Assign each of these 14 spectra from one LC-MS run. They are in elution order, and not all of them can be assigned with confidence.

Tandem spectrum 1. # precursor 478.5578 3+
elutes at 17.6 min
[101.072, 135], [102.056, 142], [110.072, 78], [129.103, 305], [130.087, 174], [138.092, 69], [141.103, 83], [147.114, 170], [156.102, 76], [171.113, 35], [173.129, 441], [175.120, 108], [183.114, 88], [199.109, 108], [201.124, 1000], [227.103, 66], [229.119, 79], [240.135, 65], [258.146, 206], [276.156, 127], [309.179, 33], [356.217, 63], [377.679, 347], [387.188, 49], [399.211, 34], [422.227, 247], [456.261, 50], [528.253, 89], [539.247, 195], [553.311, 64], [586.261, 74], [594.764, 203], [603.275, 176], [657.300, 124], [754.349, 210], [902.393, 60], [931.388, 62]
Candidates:
#1 DLQGRDEQSEEK, fairly high, 90%
Mass error: +6.0 ppm
Neutral mass: 1432.652 Da
Fragment ions:
mz,ion
101.072,immonium Q
102.056,immonium E
129.103,y1-H2O
130.087,y1-NH3
147.114,y1
201.124,a2
229.119,b2
258.146,y2-H2O
276.156,y2
387.188,y3-H2O
539.247,y9 2+
594.764,y10-NH3 2+
603.275,y10 2+

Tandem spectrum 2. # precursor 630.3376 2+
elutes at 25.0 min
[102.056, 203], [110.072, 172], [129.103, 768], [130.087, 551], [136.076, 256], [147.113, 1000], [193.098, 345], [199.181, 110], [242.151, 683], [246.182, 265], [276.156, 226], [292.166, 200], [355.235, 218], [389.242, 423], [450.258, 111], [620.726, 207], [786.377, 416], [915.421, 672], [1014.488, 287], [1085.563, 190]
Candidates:
#1 (cam)-RQEVTDEVVK, very low, 30%
Neutral mass: 1258.661 Da
Fragment ions:
mz,ion
102.056,immonium E
129.103,y1-H2O
130.087,y1-NH3
147.113,y1
246.182,y2
786.377,b6
915.421,b7
1014.488,b8

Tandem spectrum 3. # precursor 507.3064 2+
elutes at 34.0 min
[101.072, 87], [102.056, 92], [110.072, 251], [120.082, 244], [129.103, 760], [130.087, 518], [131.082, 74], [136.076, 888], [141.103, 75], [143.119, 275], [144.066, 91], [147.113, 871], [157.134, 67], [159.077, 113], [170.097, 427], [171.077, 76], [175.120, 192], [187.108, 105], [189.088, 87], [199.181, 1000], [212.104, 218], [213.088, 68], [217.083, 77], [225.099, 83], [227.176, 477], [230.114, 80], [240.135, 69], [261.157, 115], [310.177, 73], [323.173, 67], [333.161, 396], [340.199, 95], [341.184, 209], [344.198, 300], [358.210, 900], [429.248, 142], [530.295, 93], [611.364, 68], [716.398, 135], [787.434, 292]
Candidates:
#1 LLASVTAPNK, high, 99%
Mass error: +6.5 ppm
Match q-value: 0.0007
Neutral mass: 1012.598 Da
Peptide ends: one end was not made by the enzyme
Fragment ions:
mz,ion
129.103,y1-H2O
130.087,y1-NH3
131.082,internal AS-CO
147.113,y1
159.077,internal AS
187.108,internal SV
199.181,a2
212.104,internal PN
227.176,b2
261.157,y2
340.199,y3-H2O
341.184,y3-NH3
358.210,y3
429.248,y4
530.295,y5
716.398,y7
787.434,y8

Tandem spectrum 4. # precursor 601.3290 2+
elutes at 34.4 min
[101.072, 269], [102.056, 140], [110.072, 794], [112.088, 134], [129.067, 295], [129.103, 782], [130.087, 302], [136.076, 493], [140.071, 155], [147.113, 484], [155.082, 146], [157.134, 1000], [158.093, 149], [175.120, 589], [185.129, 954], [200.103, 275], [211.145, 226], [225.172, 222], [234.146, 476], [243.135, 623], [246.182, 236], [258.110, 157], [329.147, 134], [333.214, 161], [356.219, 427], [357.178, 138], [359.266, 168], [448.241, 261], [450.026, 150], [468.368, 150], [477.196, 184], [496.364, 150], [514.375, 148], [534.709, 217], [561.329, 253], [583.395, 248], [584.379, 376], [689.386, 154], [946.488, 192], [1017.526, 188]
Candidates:
#1 LAAGAQ(deam)QIDVSK, fairly high, 95%
Mass error: +7.0 ppm
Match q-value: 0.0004
Neutral mass: 1200.643 Da
Fragment ions:
mz,ion
101.072,immonium Q
129.103,y1-H2O
130.087,y1-NH3
147.113,y1
157.134,a2
185.129,b2
200.103,internal AAG
234.146,y2
258.110,internal GAQ(deam)
329.147,internal AQ(deam)Q
333.214,y3
357.178,internal QID
448.241,y4
561.329,y5
689.386,y6
946.488,y9
1017.526,y10

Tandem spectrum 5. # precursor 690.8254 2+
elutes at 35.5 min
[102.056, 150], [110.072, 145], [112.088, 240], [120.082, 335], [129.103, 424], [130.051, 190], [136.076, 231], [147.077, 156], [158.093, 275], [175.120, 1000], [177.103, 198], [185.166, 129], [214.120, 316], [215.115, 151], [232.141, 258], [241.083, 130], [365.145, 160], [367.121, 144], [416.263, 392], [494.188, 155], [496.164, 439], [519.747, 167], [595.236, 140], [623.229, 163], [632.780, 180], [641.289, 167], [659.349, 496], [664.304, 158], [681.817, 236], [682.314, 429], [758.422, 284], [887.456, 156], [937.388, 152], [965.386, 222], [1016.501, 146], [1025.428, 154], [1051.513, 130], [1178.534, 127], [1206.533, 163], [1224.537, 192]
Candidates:
#1 VNEEEVGGEALGR and a sodium ion in place of a proton (+21.982 Da), position not fixed by the fragments, fairly high, 90%
Neutral mass: 1379.636 Da
Fragment ions:
mz,ion
102.056,immonium E
112.088,immonium R-NH3
158.093,y1-NH3
175.120,y1
214.120,b2
215.115,y2-NH3
232.141,y2
365.145,b3
416.263,y4
494.188,b4
595.236,a5
623.229,b5
632.780,y12-NH3 2+
641.289,y12 2+
659.349,y7
681.817,p-H2O 2+
682.314,p-NH3 2+
758.422,y8
887.456,y9
937.388,a9
965.386,b9
1016.501,y10
1178.534,a12
1206.533,b12

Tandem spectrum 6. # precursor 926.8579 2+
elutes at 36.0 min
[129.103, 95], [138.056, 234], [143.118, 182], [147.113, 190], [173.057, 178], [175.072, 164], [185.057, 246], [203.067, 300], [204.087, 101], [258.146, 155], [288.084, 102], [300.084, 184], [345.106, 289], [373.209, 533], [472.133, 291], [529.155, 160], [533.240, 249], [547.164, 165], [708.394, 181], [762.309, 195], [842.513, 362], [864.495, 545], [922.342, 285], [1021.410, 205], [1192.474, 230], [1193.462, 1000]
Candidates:
#1 DSDGDGIGDVC(cam)DNC(cam)PQ(deam)K, high, 98%
Mass error: +6.8 ppm
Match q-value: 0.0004
Neutral mass: 1851.701 Da
Fragment ions:
mz,ion
129.103,y1-H2O
147.113,y1
173.057,internal DG
175.072,a2
185.057,b2-H2O
203.067,b2
258.146,y2-H2O
288.084,internal DGD
300.084,b3-H2O
345.106,internal DGDG
373.209,y3
472.133,b5-H2O
529.155,b6-H2O
533.240,y4
547.164,b6
762.309,y6
922.342,y7
1021.410,y8
1193.462,y10

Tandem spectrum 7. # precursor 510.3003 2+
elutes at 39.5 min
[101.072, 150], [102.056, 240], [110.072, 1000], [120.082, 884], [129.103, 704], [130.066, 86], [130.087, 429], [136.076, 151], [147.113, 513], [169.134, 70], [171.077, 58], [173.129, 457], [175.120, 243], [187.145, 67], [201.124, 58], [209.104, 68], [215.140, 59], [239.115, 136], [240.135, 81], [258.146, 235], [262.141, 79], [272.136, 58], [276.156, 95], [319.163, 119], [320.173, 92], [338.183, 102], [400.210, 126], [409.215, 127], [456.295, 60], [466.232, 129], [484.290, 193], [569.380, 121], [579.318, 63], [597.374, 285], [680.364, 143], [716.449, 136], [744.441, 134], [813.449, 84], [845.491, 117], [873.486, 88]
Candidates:
#1 RDVILFEK, high, 99%
Mass error: +4.8 ppm
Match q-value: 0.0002
Neutral mass: 1018.586 Da
Peptide ends: one end was not made by the enzyme
Fragment ions:
mz,ion
102.056,immonium E
120.082,immonium F
129.103,y1-H2O
130.087,y1-NH3
147.113,y1
258.146,y2-H2O
272.136,b2
276.156,y2
456.295,a4
484.290,b4
569.380,a5
597.374,b5
716.449,a6
744.441,b6
845.491,a7
873.486,b7

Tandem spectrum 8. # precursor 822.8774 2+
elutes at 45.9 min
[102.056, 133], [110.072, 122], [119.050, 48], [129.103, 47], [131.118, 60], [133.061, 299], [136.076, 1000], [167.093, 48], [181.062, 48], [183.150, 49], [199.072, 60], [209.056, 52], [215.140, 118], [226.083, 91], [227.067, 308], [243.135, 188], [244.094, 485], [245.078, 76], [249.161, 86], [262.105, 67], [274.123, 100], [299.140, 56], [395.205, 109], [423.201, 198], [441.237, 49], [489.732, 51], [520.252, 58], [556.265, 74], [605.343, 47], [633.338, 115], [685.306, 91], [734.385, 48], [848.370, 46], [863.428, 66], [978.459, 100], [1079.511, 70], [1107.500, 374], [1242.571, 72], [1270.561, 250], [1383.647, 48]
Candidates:
#1 LDGHPITEDEYLEN, high, 99%
Mass error: +5.3 ppm
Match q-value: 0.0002
Neutral mass: 1643.740 Da
Peptide ends: one end was not made by the enzyme
Fragment ions:
mz,ion
102.056,immonium E
110.072,immonium H
133.061,y1
136.076,immonium Y
215.140,internal IT
243.135,internal LE
244.094,y2-H2O
245.078,y2-NH3
262.105,y2
395.205,a4
423.201,b4
441.237,internal PITE
489.732,b9 2+
520.252,b5
556.265,internal PITED
605.343,a6
633.338,b6
685.306,internal PITEDE
734.385,b7
863.428,b8
978.459,b9
1079.511,a10
1107.500,b10
1242.571,a11
1270.561,b11
1383.647,b12

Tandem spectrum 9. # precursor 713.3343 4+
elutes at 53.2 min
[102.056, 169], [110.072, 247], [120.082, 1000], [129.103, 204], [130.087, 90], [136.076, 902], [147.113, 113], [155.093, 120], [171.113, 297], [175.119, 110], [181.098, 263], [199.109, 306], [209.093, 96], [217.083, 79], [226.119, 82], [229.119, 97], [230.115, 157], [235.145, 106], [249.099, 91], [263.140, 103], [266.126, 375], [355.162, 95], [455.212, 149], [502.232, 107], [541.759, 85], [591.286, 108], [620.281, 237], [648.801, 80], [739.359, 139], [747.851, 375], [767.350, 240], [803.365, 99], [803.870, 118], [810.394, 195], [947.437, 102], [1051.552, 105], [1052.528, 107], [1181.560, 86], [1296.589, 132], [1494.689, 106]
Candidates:
#1 HQPQEFPTYVEPTN(deam)EEIC(cam)EAFRK, fairly high, 90%
Mass error: +4.0 ppm
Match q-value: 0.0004
Neutral mass: 2849.308 Da
Fragment ions:
mz,ion
102.056,immonium E
110.072,immonium H
120.082,immonium F
129.103,y1-H2O
130.087,y1-NH3
136.076,immonium Y
147.113,y1
171.113,internal PT-CO
181.098,internal PT-H2O
199.109,internal PT
217.083,internal TN(deam)
226.119,internal QP
229.119,internal VE
235.145,internal YV-CO
249.099,b2-NH3
263.140,internal YV
266.126,b2
355.162,internal PQE
502.232,internal PQEF
591.286,y9 2+
620.281,b5
648.801,y10 2+
739.359,a6
747.851,y12 2+
767.350,b6
803.365,y13-H2O 2+
803.870,y13-H2O 2+ iso1
810.394,y6
947.437,b8-H2O
1052.528,y8
1181.560,y9
1296.589,y10
1494.689,y12

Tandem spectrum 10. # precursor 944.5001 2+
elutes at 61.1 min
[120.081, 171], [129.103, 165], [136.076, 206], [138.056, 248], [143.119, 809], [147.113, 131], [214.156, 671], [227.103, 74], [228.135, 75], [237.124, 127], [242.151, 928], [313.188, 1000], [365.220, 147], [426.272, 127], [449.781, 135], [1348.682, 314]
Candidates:
#1 (cam)-LAALNPESNTAGLDVFAK, low, 40%
Neutral mass: 1886.986 Da
Fragment ions:
mz,ion
120.081,immonium F
129.103,y1-H2O
143.119,a1
147.113,y1
214.156,a2
227.103,internal PE
228.135,internal LN
242.151,b2
313.188,b3
365.220,y3
426.272,b4
1348.682,y13

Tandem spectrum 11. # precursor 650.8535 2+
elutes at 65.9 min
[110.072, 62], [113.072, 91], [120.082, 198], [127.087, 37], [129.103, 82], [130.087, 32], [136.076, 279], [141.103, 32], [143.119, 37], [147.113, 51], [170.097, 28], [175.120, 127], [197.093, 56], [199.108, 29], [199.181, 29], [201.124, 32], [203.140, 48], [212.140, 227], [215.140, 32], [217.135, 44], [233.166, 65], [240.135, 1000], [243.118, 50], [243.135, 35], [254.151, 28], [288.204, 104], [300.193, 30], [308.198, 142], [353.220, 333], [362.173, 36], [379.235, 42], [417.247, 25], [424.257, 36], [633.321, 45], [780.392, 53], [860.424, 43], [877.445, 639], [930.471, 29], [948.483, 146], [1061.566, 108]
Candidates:
#1 (+26)-VNLAPFSEELR, fairly high, 85%
Mass error: +7.8 ppm
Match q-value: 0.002
Neutral mass: 1299.692 Da
Fragment ions:
mz,ion
120.082,immonium F
175.120,y1
212.140,a2
215.140,internal EL-CO
240.135,b2
243.135,internal EL
288.204,y2
353.220,b3
417.247,y3
424.257,b4
633.321,y5
780.392,y6
860.424,y7-NH3
877.445,y7
930.471,y8-H2O
948.483,y8
1061.566,y9

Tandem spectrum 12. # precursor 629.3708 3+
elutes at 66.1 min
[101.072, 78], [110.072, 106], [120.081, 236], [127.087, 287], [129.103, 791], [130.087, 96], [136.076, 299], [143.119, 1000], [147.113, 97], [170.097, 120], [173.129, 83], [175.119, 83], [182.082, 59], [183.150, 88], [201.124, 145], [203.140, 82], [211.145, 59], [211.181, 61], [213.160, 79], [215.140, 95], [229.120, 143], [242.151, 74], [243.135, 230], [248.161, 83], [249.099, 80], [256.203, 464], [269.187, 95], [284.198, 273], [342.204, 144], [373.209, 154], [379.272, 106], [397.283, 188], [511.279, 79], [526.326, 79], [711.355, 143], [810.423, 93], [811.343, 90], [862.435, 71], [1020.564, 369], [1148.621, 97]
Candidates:
#1 (cam)-ILIEVLQPLVAEHQAR, medium, 70%
Neutral mass: 1885.091 Da
Fragment ions:
mz,ion
101.072,immonium Q
110.072,immonium H
143.119,a1
175.119,y1
183.150,internal PL-CO
201.124,internal EV-CO
211.145,internal PL
213.160,internal VL
215.140,internal IE-CO
229.120,internal EV
242.151,internal LQ
243.135,internal IE
256.203,a2
284.198,b2
342.204,internal IEV
379.272,b3-H2O
397.283,b3
511.279,y4
526.326,b4
711.355,y6
810.423,y7
1020.564,y9
1148.621,y10

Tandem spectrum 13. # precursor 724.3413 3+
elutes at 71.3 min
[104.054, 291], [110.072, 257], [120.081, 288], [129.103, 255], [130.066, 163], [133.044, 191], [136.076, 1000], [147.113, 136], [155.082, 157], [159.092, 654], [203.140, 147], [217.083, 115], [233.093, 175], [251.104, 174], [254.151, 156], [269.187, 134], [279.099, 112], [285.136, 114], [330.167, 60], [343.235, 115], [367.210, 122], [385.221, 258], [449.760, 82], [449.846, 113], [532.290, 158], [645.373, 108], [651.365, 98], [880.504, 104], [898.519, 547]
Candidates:
#1 YDWTSELC(cam)SMPGVIFHTK, fairly high, 90%
Mass error: +7.2 ppm
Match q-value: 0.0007
Neutral mass: 2170.002 Da
Peptide ends: one end was not made by the enzyme
Fragment ions:
mz,ion
104.054,immonium M
110.072,immonium H
120.081,immonium F
129.103,y1-H2O
133.044,immonium C(cam)
136.076,immonium Y
147.113,y1
155.082,internal PG
159.092,immonium W
217.083,internal SE
251.104,a2
254.151,internal PGV
279.099,b2
285.136,internal FH
330.167,internal SEL
367.210,y3-H2O
385.221,y3
449.760,y8 2+
532.290,y4
645.373,y5
651.365,internal PGVIFH
880.504,y8-H2O
898.519,y8

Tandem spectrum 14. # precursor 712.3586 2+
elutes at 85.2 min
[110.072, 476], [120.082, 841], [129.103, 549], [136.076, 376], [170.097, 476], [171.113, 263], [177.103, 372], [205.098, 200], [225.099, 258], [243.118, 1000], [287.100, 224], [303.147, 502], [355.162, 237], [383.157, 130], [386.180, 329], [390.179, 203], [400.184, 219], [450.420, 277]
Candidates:
#1 IGNDLLNFFSHF, fairly high, 85%
Mass error: +6.6 ppm
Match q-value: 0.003
Neutral mass: 1422.703 Da
Peptide ends: one end was not made by the enzyme
Fragment ions:
mz,ion
110.072,immonium H
120.082,immonium F
171.113,b2
287.100,internal GND
303.147,y2
383.157,b4-NH3
390.179,y3
400.184,b4

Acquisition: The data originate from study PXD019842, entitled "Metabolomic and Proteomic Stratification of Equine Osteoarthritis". In terms of species, the sample is from Equus caballus. Synovial fluid from horses with varying osteoarthritis severity was analysed by label-free proteomics, both native and after ProteoMiner depletion. The study aims to find protein markers that stratify osteoarthritis severity. The sample: material: synovial fluid; extract: ProteoMiner depleted. Cleavage enzyme: trypsin. Acquisition instrument: Q Exactive.